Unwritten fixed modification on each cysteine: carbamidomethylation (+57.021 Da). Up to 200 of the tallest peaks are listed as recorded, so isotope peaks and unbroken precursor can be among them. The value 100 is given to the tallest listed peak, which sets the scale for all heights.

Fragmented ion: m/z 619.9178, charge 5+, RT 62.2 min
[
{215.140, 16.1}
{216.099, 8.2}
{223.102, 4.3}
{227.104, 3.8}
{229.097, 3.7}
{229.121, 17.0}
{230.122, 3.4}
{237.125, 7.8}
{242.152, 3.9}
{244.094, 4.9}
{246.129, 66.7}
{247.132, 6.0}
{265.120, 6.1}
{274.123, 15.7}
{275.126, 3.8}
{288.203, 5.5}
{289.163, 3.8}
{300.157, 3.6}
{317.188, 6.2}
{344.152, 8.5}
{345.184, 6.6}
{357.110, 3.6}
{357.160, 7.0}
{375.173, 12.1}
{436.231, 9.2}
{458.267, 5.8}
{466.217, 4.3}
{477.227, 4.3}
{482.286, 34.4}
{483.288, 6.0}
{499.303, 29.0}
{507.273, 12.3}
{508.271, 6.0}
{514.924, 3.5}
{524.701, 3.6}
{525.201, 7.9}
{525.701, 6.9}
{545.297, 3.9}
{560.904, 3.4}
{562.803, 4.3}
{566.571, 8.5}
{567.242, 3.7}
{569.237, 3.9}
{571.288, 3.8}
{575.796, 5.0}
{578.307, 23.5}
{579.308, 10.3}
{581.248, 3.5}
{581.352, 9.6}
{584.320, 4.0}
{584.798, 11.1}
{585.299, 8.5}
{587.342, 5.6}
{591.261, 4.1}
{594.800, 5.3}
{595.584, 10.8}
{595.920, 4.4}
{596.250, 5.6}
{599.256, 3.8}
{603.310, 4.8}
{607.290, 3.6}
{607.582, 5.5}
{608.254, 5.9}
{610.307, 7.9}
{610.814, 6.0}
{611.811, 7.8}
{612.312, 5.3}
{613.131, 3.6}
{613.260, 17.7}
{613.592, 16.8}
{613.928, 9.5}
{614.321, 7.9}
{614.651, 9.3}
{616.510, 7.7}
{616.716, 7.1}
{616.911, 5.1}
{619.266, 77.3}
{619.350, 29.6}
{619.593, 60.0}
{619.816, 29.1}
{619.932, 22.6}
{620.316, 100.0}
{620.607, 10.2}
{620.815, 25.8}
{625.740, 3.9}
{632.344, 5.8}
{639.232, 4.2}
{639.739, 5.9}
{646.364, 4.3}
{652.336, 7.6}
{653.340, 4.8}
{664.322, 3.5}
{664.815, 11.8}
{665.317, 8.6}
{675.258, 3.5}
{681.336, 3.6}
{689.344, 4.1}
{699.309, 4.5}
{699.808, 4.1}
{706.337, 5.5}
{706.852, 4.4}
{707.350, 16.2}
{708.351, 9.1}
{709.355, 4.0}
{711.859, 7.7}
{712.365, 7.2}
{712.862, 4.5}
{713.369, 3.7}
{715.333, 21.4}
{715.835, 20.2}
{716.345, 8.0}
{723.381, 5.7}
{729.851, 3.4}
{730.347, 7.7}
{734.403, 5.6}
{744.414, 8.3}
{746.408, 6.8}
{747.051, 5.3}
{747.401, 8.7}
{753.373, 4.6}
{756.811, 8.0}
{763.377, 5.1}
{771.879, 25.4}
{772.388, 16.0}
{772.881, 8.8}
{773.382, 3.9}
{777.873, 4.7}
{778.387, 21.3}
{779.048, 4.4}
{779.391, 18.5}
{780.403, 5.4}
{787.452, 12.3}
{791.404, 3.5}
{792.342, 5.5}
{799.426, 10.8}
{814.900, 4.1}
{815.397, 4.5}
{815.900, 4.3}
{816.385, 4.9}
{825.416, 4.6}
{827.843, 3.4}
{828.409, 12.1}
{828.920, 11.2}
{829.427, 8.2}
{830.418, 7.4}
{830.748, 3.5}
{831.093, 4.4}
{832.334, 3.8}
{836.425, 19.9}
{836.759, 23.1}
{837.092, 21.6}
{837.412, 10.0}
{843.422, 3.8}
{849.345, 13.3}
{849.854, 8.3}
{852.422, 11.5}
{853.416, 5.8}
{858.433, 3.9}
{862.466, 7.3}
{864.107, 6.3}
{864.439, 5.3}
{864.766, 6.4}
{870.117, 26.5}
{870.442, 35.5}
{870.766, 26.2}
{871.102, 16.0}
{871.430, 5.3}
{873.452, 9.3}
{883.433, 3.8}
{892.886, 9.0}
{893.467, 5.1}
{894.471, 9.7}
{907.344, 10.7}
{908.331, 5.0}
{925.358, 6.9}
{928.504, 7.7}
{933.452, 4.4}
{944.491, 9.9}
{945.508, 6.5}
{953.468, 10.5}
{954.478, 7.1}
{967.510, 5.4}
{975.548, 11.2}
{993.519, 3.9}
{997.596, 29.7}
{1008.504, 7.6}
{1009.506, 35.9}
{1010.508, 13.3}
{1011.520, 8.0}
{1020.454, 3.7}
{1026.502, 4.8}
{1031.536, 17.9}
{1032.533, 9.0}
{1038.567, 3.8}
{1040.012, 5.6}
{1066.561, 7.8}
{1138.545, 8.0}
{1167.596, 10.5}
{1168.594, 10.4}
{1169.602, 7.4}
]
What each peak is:
a2: 246.129
a2 M+1: 247.132
b2: 274.123
b2 M+1: 275.126
y2: 288.203
b3-H2O: 357.160
b3: 375.173
y12+++: 477.227
y4: 482.286
y4 M+1: 483.288
y9-H2O++: 507.273
y13+++: 514.924
b5-H2O: 571.288
y10-H2O++: 575.796
y5: 581.352
y10++: 584.798
y10++ M+1: 585.299
b11-H2O++: 611.811
b11-H2O++ M+1: 612.312
prec-NH3^5: 616.510
prec-NH3^5 M+1: 616.716
prec-NH3^5 M+2: 616.911
y11++: 664.815
y11++ M+1: 665.317
y12-H2O++: 706.337
b13-H2O++: 711.859
b13-H2O++ M+1: 712.365
b13-H2O++ M+2: 712.862
b13-H2O++ M+3: 713.369
y12++: 715.333
y12++ M+1: 715.835
y6: 744.414
y13-NH3++: 763.377
y13++: 771.879
y13++ M+1: 772.388
b7-NH3: 825.416
y14++: 828.409
y22+++: 836.425
y22+++ M+1: 836.759
y22+++ M+2: 837.092
y23+++: 870.117
y7: 873.452
y8: 944.491
b9-NH3: 993.519
y9: 1031.536
y9 M+1: 1032.533
Best match: CLTLTPRPATEAELLTCHSAEYVGHLR
Conf.: 99%
Other contenders: n/a
Precursor error: +6.4 ppm
Intensity explained: 27%
Bond coverage: 16 of 26
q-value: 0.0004
Protein match: Protein deacetylase HDAC6 (HDAC6, Q9UBN7)
Protein positions: 523-549
Organism: Homo sapiens
Measured neutral mass: 3094.553 Da
Stretches of unproven order: C1-L2, P6-E13, G24-H25, L26-R27

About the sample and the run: Sample source (organism): Homo sapiens. Sample details: strain: HEK293T; material: cells; genotype: overexpression of Flag-tagged human RIPK1; treatment: anti-Flag pull-down of Flag-RIPK1; extract: anti-Flag immunoprecipitate, in-gel tryptic digest. Protease: trypsin. Fragment spectra were generated by HCD and measured on Orbitrap Fusion.